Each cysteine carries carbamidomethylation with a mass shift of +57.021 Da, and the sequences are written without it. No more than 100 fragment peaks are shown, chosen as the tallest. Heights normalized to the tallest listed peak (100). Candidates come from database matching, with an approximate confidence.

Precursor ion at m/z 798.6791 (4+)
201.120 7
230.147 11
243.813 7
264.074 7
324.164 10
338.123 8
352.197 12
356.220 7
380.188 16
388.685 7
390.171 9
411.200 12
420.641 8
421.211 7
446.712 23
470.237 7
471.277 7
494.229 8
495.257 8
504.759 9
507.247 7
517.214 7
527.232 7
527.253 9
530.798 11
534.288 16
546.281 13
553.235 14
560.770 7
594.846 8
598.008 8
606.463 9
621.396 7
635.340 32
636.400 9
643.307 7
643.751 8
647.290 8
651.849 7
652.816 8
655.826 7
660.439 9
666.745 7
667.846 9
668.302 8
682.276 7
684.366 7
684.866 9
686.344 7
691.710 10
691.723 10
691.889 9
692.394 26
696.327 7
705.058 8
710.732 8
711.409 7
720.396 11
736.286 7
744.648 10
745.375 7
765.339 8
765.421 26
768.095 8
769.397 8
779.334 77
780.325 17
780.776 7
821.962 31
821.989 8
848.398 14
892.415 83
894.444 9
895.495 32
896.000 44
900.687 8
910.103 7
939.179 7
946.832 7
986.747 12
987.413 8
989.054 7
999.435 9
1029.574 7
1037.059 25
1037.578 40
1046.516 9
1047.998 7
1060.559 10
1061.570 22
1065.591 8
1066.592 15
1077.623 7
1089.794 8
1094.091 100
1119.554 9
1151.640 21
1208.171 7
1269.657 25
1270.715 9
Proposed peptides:
1. PTCPPPELLGGPSVFIFPPKPKDTLMISR (prob. 0.90)
Modified residues: only the fixed ones; Chemical formula: C148H235N35O39S2; Calculated mass: 3190.6923 Da; Intensity explained: 41%; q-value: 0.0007; Precursor neutral mass: 3190.687 Da
Annotation:
1094.091 → y20++
892.415 → b8
779.334 → b7
896.000 → y15++ isotope
895.495 → y15++
821.962 → y14++
765.421 → y13++
1037.059 → y18++
534.288 → int(PPPEL)
553.235 → b5
352.197 → y6-NH3++
720.396 → y6
530.798 → y9++
1060.559 → y9
691.723 → y18+++
691.889 → y12++
1119.554 → b11
710.732 → y19+++
594.846 → y10++
1065.591 → y19++
686.344 → int(PKDTLM)

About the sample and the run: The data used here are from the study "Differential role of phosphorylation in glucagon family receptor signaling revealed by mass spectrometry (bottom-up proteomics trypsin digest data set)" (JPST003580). The biological source of the sample is Homo sapiens. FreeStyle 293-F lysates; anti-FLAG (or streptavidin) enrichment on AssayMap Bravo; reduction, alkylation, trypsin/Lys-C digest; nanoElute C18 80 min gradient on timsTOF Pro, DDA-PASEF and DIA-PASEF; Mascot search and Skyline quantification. Sample details: strain: FreeStyle 293-F; material: cells; treatment: GIP (1-42); dose: 1 µM; time: 10 min. The proteins were cleaved with trypsin.